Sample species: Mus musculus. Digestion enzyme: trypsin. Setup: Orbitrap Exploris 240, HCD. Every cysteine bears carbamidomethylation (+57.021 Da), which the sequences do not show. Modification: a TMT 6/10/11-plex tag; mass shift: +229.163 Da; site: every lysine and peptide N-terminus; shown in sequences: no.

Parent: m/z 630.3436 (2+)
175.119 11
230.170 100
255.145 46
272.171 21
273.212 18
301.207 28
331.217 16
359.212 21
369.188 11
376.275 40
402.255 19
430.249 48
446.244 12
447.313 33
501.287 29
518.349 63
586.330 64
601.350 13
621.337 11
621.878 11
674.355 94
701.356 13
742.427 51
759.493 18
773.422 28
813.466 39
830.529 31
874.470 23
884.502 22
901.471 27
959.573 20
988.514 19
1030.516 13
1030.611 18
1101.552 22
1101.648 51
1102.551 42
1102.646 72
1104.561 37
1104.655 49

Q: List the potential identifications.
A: ESLDVTNPR (99%)

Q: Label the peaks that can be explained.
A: 175.119 = y1, 230.170 = cleaved tag, 255.145 = y2-NH3, 272.171 = y2, 331.217 = a1, 359.212 = b1, 369.188 = y3-NH3, 446.244 = b2, 586.330 = y5, 621.337 = p-H2O++, 674.355 = b4, 701.356 = y6, 773.422 = b5, 874.470 = b6, 901.471 = y8, 988.514 = b7
Apparently also in the isolation window: AEAQIAAK [z=2] - 376.275 = y1, 430.249 = b2, 447.313 = y2, 501.287 = b3, 518.349 = y3, 742.427 = b5, 759.493 = y5, 813.466 = b6, 830.529 = y6, 884.502 = b7, 959.573 = y7